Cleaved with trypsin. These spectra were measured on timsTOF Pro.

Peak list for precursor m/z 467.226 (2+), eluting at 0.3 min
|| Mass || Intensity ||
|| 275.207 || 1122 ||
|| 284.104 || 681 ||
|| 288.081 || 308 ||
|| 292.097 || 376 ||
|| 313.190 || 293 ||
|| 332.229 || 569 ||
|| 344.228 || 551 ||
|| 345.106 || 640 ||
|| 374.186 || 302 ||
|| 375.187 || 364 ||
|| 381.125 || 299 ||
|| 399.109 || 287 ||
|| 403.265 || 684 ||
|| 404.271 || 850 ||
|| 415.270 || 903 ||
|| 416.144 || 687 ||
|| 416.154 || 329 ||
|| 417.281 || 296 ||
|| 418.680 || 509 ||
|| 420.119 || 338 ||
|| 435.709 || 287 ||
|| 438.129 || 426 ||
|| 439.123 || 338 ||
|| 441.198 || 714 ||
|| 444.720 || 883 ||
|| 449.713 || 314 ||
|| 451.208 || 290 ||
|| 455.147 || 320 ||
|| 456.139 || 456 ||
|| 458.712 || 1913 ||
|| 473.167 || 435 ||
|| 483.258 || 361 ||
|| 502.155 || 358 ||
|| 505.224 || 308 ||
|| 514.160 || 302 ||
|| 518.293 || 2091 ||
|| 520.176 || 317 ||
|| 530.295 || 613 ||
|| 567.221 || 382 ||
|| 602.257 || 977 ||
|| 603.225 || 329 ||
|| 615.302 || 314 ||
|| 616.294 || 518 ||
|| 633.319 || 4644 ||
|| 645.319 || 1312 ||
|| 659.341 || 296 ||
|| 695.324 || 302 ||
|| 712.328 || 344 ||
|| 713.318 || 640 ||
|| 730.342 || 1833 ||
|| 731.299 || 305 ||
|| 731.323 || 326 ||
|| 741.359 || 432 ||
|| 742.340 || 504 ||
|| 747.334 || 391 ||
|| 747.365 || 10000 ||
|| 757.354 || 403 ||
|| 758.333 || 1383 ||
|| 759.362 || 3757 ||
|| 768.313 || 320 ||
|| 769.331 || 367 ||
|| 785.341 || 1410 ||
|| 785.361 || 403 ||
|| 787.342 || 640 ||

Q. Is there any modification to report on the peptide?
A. The answer is no.

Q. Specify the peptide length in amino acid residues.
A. Length: 8 residues.

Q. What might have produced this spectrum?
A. WNDDAGKK, 99%

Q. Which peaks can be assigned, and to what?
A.
275.207	y2
284.104	b2-17
332.229	y3
345.106	int(NDD)
374.186	y7^2
403.265	y4
416.144	int(NDDA)
416.154	b3
458.712	precursor-17^2
514.160	b4-17
518.293	y5
615.302	y6-18
616.294	y6-17
633.319	y6
730.342	y7-17
747.365	y7
769.331	b7-18
787.342	b7

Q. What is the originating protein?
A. 60S ribosomal protein L3 (EDS130_LOCUS23301, A0A814HP97, Adineta ricciae), residues 137 to 144 (other genes whose proteins hold it: 2).